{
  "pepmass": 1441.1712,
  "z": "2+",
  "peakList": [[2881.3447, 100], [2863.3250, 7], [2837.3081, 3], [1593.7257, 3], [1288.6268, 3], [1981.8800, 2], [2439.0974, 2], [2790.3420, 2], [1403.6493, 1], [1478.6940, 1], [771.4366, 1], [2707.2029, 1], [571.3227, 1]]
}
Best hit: LSLEQSLEFC(cam)RDDEC(cam)VEVTPEAVR [90%]
Calculated monoisotopic mass: 2880.3270 Da
Matched intensity: 91%
Bonds covered: 7 of 23
Protein's organism: Streptomyces rimosus
Measured neutral mass: 2880.328 Da
Order not fixed by the main ion series: L1-E4, Q5-L7, E8-D12, E14-V16, E17-T19, P20-V23
Fragment assignments: parent = 2881.3447; b13 = 1593.7257; y11 = 1288.6268; b16 = 1981.8800; y20 = 2439.0974; y12 = 1403.6493; b12 = 1478.6940; b7 = 771.4366; b23 = 2707.2029; y5 = 571.3227

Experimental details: Sample from Streptomyces rimosus subsp. rimosus. Sample conditions: material: cells. Digestion protease: trypsin. The data come from Q Exactive HF. Note that fragments of known charge are reported as if singly charged.